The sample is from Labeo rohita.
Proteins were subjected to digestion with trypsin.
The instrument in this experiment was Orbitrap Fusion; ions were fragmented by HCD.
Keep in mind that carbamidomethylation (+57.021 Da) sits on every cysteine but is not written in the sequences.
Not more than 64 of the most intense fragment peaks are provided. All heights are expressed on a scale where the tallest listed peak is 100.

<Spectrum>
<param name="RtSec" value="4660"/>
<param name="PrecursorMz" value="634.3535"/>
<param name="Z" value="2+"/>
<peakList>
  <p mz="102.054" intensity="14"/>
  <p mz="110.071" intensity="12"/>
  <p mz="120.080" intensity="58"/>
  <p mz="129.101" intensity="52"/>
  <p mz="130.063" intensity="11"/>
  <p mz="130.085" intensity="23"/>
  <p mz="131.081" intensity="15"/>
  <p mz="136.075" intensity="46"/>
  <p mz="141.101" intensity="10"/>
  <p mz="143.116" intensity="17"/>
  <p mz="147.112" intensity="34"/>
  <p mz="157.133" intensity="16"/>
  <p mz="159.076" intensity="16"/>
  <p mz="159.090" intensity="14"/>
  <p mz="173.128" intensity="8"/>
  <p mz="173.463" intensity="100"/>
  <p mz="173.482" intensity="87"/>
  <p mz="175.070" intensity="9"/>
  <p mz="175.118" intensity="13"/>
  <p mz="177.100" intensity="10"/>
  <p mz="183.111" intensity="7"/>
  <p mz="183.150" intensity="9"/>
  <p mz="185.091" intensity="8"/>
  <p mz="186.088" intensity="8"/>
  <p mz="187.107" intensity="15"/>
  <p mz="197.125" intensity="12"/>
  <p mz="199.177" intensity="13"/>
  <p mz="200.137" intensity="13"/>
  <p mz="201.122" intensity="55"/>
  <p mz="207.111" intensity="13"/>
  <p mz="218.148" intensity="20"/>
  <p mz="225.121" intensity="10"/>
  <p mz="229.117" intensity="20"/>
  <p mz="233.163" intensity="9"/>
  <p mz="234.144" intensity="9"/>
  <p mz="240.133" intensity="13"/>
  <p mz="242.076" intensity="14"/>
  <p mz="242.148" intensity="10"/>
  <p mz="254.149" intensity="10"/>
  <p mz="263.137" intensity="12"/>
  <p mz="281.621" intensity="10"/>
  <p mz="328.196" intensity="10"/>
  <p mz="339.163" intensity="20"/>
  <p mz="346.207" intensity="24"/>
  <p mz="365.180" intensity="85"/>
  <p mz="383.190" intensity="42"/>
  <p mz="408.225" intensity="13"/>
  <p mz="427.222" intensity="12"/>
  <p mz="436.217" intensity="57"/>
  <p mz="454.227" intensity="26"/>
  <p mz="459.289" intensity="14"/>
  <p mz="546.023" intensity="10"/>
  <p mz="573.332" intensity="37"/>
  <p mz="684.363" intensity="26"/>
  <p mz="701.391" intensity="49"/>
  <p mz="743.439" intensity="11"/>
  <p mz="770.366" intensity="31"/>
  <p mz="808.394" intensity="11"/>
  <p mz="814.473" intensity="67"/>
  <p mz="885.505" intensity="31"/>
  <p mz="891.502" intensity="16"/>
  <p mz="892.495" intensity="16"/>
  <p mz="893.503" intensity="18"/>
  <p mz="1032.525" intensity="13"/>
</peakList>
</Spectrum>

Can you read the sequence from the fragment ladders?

The precursor appears at m/z 634.3535 with charge 2+; its neutral mass is 1266.692 Da.

The y ladder begins at 19.018 (water plus a proton) and is read from the C-terminus:
y1 147.112: +128.094 = K
y2 218.148: +71.036 = A
y3 346.207: +128.059 = Q
y4 459.289: +113.082 = L/I
y5 573.332: +114.043 = N
y6 701.391: +128.059 = Q
y7 814.473: +113.082 = L/I
y8 885.505: +71.032 = A
Whole peptide (MH+) minus the last y ion: 382.19 = an unread stretch

The b ladder begins at 1.007 (a proton) and is read from the N-terminus:
b? 225.121: +224.114 = an unread stretch
b? 383.190: +158.069 = perhaps A + S, or G + T (order unknown)
b? 454.227: +71.037 = A

These steps get as far as <gap 224.114><gap 158.069>ALQNLQAK, leaving the gaps open. L = Leu or Ile.

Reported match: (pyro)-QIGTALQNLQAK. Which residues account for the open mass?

(pyro)-QI weighs 224.116, for the gap of 224.114.
GT weighs 158.069, for the gap of 158.069.
Its calculated mass is 1266.693 Da, and the precursor gives 1266.692.

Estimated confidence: 0.99
Matched peaks:
129.101 → y(1)-H2O
130.085 → y(1)-NH3
131.081 → int(GT-CO)
147.112 → y(1)
159.076 → int(GT)
197.125 → a(2)
200.137 → y(2)-H2O
201.122 → y(2)-NH3
207.111 → b(2)-H2O
218.148 → y(2)
225.121 → b(2)
242.148 → int(LQ)
254.149 → a(3)
328.196 → y(3)-H2O
346.207 → y(3)
365.180 → b(4)-H2O
383.190 → b(4)
436.217 → b(5)-H2O
454.227 → b(5)
459.289 → y(4)
573.332 → y(5)
684.363 → y(6)-NH3
701.391 → y(6)
814.473 → y(7)
885.505 → y(8)